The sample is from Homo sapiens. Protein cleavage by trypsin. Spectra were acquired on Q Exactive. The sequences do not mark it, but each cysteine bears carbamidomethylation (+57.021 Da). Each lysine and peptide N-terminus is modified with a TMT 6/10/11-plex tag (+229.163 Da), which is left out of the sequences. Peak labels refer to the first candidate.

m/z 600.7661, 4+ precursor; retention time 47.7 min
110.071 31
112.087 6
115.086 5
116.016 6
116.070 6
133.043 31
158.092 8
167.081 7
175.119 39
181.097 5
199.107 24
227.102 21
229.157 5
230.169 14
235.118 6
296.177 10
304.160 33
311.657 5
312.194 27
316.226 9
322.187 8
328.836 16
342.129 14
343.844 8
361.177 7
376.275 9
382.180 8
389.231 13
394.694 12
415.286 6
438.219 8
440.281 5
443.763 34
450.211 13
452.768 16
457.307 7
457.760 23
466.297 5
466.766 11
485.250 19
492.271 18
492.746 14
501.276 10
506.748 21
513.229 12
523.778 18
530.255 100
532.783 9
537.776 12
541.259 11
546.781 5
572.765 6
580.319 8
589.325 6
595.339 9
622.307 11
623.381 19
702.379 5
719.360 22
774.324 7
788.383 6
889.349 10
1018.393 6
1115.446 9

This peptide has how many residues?
A total of 18 residues.

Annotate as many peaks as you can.
175.119 = y1; 304.160 = y2; 530.255 = y4; 774.324 = y6; 889.349 = y7; 1018.393 = y8; 1115.446 = y9; 457.307 = b2; 229.157 = b2++; 438.219 = b6++; 506.748 = b7++; 158.092 = y1-NH3; 513.229 = y4-NH3; 440.281 = b2-NH3; 623.381 = b4-H3PO4; 312.194 = b4-H3PO4++; 389.231 = b6-H3PO4++; 457.760 = b7-H3PO4++; 537.776 = b8-H3PO4++; 199.107 = int(PE-CO); 227.102 = int(PE); 342.129 = int(PED); 110.071 = immonium H; 112.087 = immonium R-NH3; 133.043 = immonium C(cam); 230.169 = whole tag

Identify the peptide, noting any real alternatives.
ARPS(ph)PGHCLPEDEDPEER - 99%